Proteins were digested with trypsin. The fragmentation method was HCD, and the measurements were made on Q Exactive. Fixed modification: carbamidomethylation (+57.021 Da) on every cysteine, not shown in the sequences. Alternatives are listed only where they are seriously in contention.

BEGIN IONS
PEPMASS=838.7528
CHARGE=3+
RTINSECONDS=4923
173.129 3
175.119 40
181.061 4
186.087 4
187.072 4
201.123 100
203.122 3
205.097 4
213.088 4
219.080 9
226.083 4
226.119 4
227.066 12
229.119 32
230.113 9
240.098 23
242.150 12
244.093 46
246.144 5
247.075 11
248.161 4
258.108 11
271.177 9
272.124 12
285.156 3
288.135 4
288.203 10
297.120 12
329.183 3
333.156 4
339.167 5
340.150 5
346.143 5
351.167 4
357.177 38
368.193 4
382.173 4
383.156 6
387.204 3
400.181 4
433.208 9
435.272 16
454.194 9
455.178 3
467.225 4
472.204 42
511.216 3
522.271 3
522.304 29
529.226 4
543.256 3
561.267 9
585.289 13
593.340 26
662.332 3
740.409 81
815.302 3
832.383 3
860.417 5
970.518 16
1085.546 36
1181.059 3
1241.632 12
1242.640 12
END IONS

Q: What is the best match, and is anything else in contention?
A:
* DIQDLQFGVEQGVDMVFASFIR: very strong, 99%

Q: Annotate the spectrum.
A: 175.12 = y1 | 186.09 = int QG | 201.12 = a2 | 205.10 = int FG | 219.08 = int DM-28 | 229.12 = b2 | 230.11 = int EQ-28 | 240.10 = int EQ-18 | 242.15 = int IQ | 244.09 = int QD | 247.08 = int DM | 258.11 = int EQ | 271.18 = y2-17 | 272.12 = int GVD | 285.16 = int QGV | 288.20 = y2 | 329.18 = a3 | 333.16 = int QFG | 339.17 = b3-18 | 340.15 = b3-17 | 346.14 = int VDM | 357.18 = b3 | 400.18 = int QGVD | 433.21 = int FGVE | 435.27 = y3 | 454.19 = b4-18 | 455.18 = b4-17 | 472.20 = b4 | 522.30 = y4 | 585.29 = b5 | 593.34 = y5 | 740.41 = y6 | 860.42 = b7 | 970.52 = y8 | 1085.55 = y9 | 1241.63 = y11 | 1242.64 = y11 isotope